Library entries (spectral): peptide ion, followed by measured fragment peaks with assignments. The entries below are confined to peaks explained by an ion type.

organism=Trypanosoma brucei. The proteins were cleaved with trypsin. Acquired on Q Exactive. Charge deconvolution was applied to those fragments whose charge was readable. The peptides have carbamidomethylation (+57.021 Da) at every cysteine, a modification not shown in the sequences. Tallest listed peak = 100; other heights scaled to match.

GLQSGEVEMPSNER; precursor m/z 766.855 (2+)
101.072:43 "imm. Q"
102.056:3 "imm. E"
143.118:28 "a2"
171.113:20 "b2"
175.119:23 "y1"
229.116:5 "int(EV)"
242.150:7 "int(LQ)"
274.103:3 "int(SGE)"
299.170:4 "b3"
585.263:4 "y5-NH3"
602.291:100 "y5"
733.330:41 "y6"
862.374:72 "y7"
961.443:38 "y8"
1090.473:10 "y9"
1147.493:29 "y10"
1234.547:47 "y11"
1344.579:20 "y12-H2O"
Estimated probability: 99%